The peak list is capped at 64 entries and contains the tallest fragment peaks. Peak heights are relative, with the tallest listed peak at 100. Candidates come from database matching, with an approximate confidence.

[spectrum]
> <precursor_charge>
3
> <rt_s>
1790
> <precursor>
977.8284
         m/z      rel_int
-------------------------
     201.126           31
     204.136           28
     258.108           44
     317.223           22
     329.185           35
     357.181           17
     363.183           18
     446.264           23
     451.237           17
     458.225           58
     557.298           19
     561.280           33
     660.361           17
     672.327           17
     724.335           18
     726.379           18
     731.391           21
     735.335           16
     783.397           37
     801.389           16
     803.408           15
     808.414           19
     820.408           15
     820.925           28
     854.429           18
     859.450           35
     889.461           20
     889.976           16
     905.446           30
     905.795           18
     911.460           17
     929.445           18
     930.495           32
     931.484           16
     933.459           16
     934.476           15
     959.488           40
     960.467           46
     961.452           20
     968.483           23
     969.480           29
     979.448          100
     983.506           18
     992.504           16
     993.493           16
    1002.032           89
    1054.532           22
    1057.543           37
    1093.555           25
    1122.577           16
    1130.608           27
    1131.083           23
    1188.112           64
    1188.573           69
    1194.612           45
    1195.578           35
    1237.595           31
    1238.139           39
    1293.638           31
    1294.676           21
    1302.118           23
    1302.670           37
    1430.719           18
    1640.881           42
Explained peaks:
- y2 +GK, 204.14
- y3 +L, 317.22
- y4 +E, 446.26
- y5 +D, 561.28
- y6 +V, 660.36
- y7 +A, 731.39
- y9 +GA, 859.45
- y10 +A, 930.50
- y11 +Y, 1093.56
- y12 +T, 1194.61
- y14 +HV, 1430.72
- y16 +PL, 1640.88
- y16^2+, 820.93
- y17^2+ +H, 889.46
- y19^2+ +PQ, 1002.03
- y22^2+ +DEQ, 1188.11
- y23^2+ +V, 1237.60
- y24^2+ +E, 1302.12
- b2 +SL, 201.13
- b3 +Q, 329.19
- b4 +E, 458.23
- b5 +V, 557.30
- b6 +D, 672.33
- b8 +EQ, 929.45
- y19-NH3^2+, 993.49
- y20-NH3^2+, 1057.54
- y24-NH3^2+, 1293.64
- b16-NH3^2+, 911.46
- b17-H2O^2+, 992.50
- int(QE), 258.11
- int(QEV), 357.18
- int(PQH), 363.18
Proposed sequence: SLQEVDEQPQHPLHVTYAGAAVDELGK
Probability: 99%
Also possible: none close
Mods: none; Elemental formula: C128H199N35O44; Monoisotopic mass: 2930.4410 Da; Precursor error: +7.6 ppm; Share of listed intensity explained: 53%; Bond coverage: 19 of 26; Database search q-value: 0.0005; Source protein: Phosphatidylethanolamine-binding protein 1 (PEBP1, P30086); Cleavage: one end was not made by the enzyme

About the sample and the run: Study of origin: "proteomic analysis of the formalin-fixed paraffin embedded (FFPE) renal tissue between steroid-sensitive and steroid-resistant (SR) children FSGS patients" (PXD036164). The sample comes from Homo sapiens. Conditions of this sample: material: kidney biopsy, formalin-fixed paraffin-embedded; clinical group: focal segmental glomerulosclerosis (children). The peptides result from digestion with trypsin. Acquired on Q Exactive HF with HCD.